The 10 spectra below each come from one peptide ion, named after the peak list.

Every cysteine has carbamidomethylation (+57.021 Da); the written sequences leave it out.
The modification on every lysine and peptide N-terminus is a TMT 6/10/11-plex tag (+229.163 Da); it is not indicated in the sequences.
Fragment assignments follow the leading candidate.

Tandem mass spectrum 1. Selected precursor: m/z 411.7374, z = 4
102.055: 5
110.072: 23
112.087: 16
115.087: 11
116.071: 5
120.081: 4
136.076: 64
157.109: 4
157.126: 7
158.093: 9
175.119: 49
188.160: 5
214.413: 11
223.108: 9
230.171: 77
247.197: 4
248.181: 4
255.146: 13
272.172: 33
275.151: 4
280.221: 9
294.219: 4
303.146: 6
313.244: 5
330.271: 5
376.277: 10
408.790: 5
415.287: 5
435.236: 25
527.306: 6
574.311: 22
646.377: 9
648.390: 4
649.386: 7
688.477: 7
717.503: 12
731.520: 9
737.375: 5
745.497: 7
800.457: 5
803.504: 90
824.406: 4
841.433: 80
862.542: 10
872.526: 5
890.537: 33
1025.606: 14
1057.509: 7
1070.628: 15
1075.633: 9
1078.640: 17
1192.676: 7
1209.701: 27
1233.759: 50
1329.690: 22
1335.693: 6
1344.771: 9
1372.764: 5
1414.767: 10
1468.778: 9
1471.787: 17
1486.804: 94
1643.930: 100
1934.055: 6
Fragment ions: 175.119 (y1), 272.172 (y2), 435.236 (y3), 841.433 (y6), 1057.509 (y8), 294.219 (b1^2), 688.477 (b2), 803.504 (b3), 890.537 (b4), 527.306 (b5^2), 1209.701 (b6), 1372.764 (b7), 157.109 (y1-H2O), 158.093 (y1-NH3), 255.146 (y2-NH3), 574.311 (y4-NH3), 737.375 (y5-NH3), 824.406 (y6-NH3), 872.526 (b4-H2O), 1192.676 (b6-NH3), 862.542 (a4), 1344.771 (a7), 1643.930 (prec), 112.087 (imm. R-NH3), 136.076 (imm. Y), 230.171 (intact tag)
Peptide call: KTDSYRYPR, probability 0.99
Molecular formula: C68[13C]8H120N18[15N]2O20
Theoretical neutral mass: 1642.9197 Da
Bonds covered: 8 of 8

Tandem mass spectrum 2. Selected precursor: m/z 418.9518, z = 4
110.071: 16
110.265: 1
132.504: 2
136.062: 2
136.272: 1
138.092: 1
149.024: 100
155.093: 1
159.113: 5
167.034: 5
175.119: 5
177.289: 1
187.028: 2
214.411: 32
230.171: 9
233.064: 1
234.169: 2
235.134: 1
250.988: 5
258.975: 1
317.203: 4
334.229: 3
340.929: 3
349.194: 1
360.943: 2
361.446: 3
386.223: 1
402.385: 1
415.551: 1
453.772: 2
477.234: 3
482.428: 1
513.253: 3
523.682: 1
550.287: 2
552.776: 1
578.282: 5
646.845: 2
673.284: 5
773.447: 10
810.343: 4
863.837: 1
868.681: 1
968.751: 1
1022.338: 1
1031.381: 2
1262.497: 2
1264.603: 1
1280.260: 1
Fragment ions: 175.119 (y1), 513.253 (y4), 673.284 (y5), 810.343 (y6), 317.203 (b1), 477.234 (b2), 578.282 (b3), 550.287 (a3), 110.071 (imm. H), 230.171 (intact tag)
Peptide call: SCTVSVHCSNHR, probability 0.99
Molecular formula: C63[13C]4H110N23[15N]O22S2
Theoretical neutral mass: 1671.7772 Da
Bonds covered: 7 of 11

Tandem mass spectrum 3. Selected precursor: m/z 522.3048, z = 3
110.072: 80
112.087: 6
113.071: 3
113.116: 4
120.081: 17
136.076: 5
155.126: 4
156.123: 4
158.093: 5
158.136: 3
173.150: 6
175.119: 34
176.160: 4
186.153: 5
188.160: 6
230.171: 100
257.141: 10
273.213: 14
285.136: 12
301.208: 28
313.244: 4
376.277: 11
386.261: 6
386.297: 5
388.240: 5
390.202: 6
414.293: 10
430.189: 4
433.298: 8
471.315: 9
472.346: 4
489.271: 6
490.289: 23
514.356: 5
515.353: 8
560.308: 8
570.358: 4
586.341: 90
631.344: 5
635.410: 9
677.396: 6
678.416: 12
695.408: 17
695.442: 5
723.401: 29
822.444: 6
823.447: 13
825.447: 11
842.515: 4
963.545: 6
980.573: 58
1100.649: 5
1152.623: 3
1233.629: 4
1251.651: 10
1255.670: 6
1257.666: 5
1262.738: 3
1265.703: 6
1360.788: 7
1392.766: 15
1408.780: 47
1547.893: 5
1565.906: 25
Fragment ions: 175.119 (y1), 695.442 (y3), 842.515 (y4), 490.289 (y5^2), 301.208 (b1), 414.293 (b2), 471.315 (b3), 586.341 (b4), 723.401 (b5), 158.093 (y1-NH3), 515.353 (y2-NH3), 678.416 (y3-NH3), 273.213 (a1), 386.297 (a2), 695.408 (a5), 257.141 (int. HF-CO), 285.136 (int. HF), 110.072 (imm. H), 112.087 (imm. R-NH3), 120.081 (imm. F), 136.076 (imm. Y), 230.171 (intact tag)
Peptide call: AIGDHFYKR, probability 0.99
Molecular formula: C67[13C]8H115N17[15N]2O17
Theoretical neutral mass: 1563.8927 Da
Bonds covered: 7 of 8

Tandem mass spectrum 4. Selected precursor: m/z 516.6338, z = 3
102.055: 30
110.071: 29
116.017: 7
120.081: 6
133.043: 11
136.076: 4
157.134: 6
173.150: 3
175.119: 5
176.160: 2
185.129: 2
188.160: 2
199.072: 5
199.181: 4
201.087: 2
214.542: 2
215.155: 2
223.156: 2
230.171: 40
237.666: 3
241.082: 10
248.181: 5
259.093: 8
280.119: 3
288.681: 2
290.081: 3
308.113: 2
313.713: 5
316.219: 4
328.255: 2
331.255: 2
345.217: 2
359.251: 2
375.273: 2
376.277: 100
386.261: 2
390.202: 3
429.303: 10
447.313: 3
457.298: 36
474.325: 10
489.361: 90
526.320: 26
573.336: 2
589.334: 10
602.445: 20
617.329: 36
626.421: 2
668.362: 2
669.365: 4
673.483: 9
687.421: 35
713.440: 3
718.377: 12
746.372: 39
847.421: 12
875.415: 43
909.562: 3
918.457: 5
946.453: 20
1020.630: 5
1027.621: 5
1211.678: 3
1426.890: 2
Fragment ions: 376.277 (y1), 489.361 (y2), 602.445 (y3), 673.483 (y4), 457.298 (b2), 617.329 (b3), 746.372 (b4), 875.415 (b5), 946.453 (b6), 359.251 (y1-NH3), 316.219 (a1), 429.303 (a2), 589.334 (a3), 718.377 (a4), 847.421 (a5), 918.457 (a6), 157.134 (int. AL-CO), 185.129 (int. AL), 201.087 (int. EA), 241.082 (int. EE-H2O), 259.093 (int. EE), 290.081 (int. CE), 102.055 (imm. E), 133.043 (imm. C(cam)), 230.171 (intact tag)
Peptide call: NLCEEALLK, probability 0.99
Molecular formula: C62[13C]8H120N14[15N]2O20S
Theoretical neutral mass: 1546.8795 Da
Bonds covered: 7 of 8

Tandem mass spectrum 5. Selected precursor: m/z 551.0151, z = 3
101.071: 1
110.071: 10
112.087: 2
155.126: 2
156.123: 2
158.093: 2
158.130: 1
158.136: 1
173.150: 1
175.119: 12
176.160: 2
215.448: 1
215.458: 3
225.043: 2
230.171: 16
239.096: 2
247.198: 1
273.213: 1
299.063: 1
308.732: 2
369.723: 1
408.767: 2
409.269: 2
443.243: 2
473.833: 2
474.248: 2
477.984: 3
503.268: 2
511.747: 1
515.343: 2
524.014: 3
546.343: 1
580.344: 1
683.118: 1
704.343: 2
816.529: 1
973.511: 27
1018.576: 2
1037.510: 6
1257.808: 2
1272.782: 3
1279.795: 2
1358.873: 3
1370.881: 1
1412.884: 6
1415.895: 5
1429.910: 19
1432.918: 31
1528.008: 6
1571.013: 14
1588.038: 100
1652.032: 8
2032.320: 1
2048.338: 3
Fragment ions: 175.119 (y1), 816.529 (y5), 408.767 (y5^2), 158.093 (y1-NH3), 1257.808 (y7-NH3), 112.087 (imm. R-NH3), 230.171 (intact tag)
Peptide call: M[Oxidation]KTGNKIR, probability 0.90
Molecular formula: C63[13C]12H134N17[15N]3O18S
Theoretical neutral mass: 1650.0219 Da
Bonds covered: 2 of 7

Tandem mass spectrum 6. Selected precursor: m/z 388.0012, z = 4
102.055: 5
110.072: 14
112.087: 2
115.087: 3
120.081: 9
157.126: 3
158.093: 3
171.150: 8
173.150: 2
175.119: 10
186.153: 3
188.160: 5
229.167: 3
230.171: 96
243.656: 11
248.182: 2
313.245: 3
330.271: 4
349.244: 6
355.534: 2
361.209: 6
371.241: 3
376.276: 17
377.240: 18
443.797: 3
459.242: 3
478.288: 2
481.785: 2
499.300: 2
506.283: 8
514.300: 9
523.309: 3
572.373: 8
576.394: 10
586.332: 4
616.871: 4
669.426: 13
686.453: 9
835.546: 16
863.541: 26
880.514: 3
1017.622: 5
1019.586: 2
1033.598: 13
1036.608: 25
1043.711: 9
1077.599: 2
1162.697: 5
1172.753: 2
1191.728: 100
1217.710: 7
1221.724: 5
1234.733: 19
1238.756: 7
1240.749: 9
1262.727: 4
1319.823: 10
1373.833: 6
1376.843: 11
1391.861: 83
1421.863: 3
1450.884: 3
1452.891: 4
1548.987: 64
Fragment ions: 376.276 (y1), 686.453 (y4), 1043.711 (y5), 1172.753 (y6), 377.240 (b1), 506.283 (b2), 863.541 (b3), 1017.622 (b5), 572.373 (y3-NH3), 669.426 (y4-NH3), 349.244 (a1), 478.288 (a2), 835.546 (a3), 1548.987 (prec), 102.055 (imm. E), 112.087 (imm. R-NH3), 120.081 (imm. F), 230.171 (intact tag)
Peptide call: FEKPGRK, probability 0.99
Molecular formula: C63[13C]12H124N15[15N]3O16
Theoretical neutral mass: 1547.9756 Da
Bonds covered: 5 of 6

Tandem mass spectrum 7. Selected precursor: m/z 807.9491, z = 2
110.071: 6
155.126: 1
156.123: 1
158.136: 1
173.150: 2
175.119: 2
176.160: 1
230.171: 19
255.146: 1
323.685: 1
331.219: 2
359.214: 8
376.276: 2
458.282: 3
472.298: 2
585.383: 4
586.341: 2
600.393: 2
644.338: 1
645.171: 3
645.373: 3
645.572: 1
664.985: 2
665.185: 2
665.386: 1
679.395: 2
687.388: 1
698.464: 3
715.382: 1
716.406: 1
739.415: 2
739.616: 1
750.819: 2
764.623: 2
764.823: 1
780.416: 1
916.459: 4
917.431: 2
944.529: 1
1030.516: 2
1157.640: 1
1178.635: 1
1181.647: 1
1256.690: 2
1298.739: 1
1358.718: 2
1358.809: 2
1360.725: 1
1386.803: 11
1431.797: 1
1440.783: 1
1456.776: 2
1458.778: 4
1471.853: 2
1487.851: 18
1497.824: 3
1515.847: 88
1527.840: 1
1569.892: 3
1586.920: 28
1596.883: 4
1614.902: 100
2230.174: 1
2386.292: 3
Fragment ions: 175.119 (y1), 644.338 (y6), 917.431 (y9), 1030.516 (y10), 359.214 (b1), 472.298 (b2), 585.383 (b3), 698.464 (b4), 1256.690 (b10), 1440.783 (b12), 255.146 (y2-NH3), 331.219 (a1), 1614.902 (prec), 230.171 (intact tag)
Peptide call: ELILGSETPSSPR, probability 0.90
Molecular formula: C67[13C]4H120N17[15N]O24
Theoretical neutral mass: 1613.8827 Da
Bonds covered: 7 of 12

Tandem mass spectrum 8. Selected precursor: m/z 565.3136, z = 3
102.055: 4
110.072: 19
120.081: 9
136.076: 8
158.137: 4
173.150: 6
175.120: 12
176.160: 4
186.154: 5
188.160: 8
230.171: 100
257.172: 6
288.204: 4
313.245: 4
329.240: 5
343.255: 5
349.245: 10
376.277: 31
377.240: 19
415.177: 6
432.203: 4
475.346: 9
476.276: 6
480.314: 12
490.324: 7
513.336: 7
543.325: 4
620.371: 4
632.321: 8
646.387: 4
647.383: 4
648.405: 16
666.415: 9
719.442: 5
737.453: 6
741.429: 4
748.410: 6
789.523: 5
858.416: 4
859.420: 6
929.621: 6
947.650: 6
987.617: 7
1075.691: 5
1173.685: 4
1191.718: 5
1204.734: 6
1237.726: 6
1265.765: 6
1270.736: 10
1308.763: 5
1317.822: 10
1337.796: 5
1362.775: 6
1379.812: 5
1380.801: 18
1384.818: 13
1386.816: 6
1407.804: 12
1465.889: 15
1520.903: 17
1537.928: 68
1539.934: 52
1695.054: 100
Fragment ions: 175.120 (y1), 432.203 (y3), 632.321 (y5), 858.416 (y7), 343.255 (b1), 480.314 (b2), 666.415 (b4), 737.453 (b5), 415.177 (y3-NH3), 648.405 (b4-H2O), 719.442 (b5-H2O), 102.055 (imm. E), 110.072 (imm. H), 230.171 (intact tag)
Peptide call: LHVSAVPESLPCR, probability 0.90
Molecular formula: C71[13C]4H125N20[15N]O21S
Theoretical neutral mass: 1692.9184 Da
Bonds covered: 8 of 12

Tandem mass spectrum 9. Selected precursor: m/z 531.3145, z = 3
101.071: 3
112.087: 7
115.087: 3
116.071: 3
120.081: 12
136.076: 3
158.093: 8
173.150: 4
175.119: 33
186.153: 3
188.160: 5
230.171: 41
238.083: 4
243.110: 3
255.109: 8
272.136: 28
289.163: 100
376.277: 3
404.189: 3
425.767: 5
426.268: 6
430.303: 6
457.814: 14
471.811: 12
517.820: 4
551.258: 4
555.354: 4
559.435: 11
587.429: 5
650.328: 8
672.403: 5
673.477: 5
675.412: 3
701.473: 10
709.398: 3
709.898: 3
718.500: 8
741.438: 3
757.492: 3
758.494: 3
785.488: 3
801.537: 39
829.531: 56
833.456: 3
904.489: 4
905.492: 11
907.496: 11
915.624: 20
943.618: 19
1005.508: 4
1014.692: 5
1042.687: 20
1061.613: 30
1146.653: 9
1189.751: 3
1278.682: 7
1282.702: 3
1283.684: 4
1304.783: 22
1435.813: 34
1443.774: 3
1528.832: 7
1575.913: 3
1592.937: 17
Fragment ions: 175.119 (y1), 289.163 (y2), 404.189 (y3), 551.258 (y4), 650.328 (y5), 1005.508 (y8), 587.429 (b1), 701.473 (b2), 829.531 (b3), 471.811 (b4^2), 158.093 (y1-NH3), 272.136 (y2-NH3), 559.435 (a1), 673.477 (a2), 801.537 (a3), 243.110 (int. NQ), 101.071 (imm. Q), 112.087 (imm. R-NH3), 120.081 (imm. F), 230.171 (intact tag)
Peptide call: KNQIVFDNR, probability 0.99
Molecular formula: C65[13C]8H120N18[15N]2O19
Theoretical neutral mass: 1590.9248 Da
Bonds covered: 8 of 8

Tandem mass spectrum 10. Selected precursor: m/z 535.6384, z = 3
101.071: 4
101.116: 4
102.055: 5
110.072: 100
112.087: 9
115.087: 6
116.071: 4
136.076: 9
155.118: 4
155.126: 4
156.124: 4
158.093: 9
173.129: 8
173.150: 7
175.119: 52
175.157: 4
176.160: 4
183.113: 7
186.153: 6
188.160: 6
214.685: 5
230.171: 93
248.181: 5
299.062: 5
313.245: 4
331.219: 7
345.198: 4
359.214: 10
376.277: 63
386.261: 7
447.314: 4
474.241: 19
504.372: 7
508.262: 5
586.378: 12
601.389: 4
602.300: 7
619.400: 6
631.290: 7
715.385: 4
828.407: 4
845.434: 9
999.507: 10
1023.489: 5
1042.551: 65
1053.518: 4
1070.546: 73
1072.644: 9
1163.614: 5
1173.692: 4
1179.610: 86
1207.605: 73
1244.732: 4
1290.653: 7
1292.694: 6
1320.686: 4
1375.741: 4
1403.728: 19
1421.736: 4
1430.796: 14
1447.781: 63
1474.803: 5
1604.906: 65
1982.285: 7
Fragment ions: 175.119 (y1), 359.214 (b1), 602.300 (b3), 715.385 (b4), 1072.644 (b5), 1173.692 (b6), 1244.732 (b7), 1430.796 (b9), 158.093 (y1-NH3), 331.219 (a1), 1604.906 (prec), 102.055 (imm. E), 112.087 (imm. R-NH3), 230.171 (intact tag)
Peptide call: EENLKTAADR, probability 0.90
Molecular formula: C62[13C]8H119N17[15N]2O23
Theoretical neutral mass: 1603.8935 Da
Bonds covered: 7 of 9

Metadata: The sample analysed here came from Homo sapiens. Protein digestion was performed with trypsin. Recorded on Q Exactive HF-X. Multiply charged fragments may be listed at their singly charged m/z, since the data were charge-deconvoluted.